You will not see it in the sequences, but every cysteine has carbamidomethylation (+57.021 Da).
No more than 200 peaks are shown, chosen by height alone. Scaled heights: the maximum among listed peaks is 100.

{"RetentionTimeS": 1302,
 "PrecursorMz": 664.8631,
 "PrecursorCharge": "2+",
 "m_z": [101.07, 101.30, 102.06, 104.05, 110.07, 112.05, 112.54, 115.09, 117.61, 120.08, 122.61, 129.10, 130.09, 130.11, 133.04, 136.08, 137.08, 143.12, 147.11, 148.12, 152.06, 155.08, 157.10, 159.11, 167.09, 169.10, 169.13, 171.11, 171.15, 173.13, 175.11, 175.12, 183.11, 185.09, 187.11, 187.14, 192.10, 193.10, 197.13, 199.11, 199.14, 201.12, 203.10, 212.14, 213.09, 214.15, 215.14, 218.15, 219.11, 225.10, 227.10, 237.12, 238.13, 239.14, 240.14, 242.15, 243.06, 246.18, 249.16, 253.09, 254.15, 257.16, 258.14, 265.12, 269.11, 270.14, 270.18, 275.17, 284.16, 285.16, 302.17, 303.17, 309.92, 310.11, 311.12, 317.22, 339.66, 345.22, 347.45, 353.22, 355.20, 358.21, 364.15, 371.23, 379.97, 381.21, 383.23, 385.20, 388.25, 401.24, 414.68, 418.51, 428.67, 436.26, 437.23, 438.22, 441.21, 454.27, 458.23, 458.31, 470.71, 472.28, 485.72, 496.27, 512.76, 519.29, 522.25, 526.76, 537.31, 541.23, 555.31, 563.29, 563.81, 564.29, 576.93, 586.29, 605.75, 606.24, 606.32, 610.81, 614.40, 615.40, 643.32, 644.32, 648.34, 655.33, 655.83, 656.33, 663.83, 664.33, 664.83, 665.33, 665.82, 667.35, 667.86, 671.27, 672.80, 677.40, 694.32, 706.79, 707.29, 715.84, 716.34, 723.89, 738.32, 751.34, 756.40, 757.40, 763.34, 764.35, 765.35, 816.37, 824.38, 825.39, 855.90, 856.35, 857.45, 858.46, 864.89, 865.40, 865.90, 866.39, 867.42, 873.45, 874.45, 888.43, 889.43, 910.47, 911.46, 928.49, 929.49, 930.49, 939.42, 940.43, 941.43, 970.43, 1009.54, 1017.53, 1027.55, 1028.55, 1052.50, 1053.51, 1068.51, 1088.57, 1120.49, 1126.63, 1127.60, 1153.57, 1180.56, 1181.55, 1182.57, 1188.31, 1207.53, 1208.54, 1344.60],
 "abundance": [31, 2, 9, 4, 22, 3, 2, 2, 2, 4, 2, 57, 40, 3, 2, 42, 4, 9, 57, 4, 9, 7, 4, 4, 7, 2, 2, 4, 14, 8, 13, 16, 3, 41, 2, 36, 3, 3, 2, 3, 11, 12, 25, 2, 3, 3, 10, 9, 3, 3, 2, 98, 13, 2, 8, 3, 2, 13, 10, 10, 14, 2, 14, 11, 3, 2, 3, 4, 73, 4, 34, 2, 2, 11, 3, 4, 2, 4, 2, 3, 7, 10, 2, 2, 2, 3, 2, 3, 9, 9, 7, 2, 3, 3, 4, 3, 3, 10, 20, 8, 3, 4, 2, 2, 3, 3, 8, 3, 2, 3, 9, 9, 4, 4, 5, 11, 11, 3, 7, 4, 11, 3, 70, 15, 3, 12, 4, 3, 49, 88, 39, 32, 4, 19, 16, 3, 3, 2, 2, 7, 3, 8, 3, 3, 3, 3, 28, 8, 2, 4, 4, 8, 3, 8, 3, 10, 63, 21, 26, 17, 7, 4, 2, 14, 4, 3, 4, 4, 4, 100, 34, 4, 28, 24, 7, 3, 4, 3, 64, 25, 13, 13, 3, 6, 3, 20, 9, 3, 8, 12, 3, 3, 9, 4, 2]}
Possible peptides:
  TTVVATLGQGPER (0.99)
Modified residues: none
Chemical formula: C56H97N17O20
Theoretical neutral mass: 1327.7096 Da
Precursor mass error: +1.6 ppm
Bond coverage: 9 of 12
Species: Homo sapiens
Precursor neutral mass: 1327.712 Da
Assigned peaks: 175.12 [y1], 458.23 [y4], 586.29 [y5], 643.32 [y6], 756.40 [y7], 857.45 [y8], 928.49 [y9], 1027.55 [y10], 1126.63 [y11], 563.81 [y11++], 203.10 [b2], 302.17 [b3], 401.24 [b4], 472.28 [b5], 441.21 [y4-NH3], 910.47 [y9-H2O], 911.46 [y9-NH3], 1009.54 [y10-H2O], 185.09 [b2-H2O], 284.16 [b3-H2O], 383.23 [b4-H2O], 454.27 [b5-H2O], 555.31 [b6-H2O], 175.11 [a2], 270.18 [internal VVA], 371.23 [internal TVVA], 101.07 [imm(Q)], 102.06 [imm(E)], 285.16 [b3-H2O M+1], 303.17 [b3 M+1], 644.32 [y6 M+1], 757.40 [y7 M+1], 858.46 [y8 M+1], 929.49 [y9 M+1], 930.49 [y9 M+2], 1028.55 [y10 M+1]

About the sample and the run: organism=Homo sapiens. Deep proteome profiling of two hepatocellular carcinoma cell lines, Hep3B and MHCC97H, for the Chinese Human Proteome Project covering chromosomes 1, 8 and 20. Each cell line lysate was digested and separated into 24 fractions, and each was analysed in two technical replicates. Experimental condition: run type: fraction series; strain: Hep3B; material: cells; health: hepatocellular carcinoma; method: Q Exactive, data-dependent LC-MS/MS; fraction: fraction 3. Fragmentation = HCD.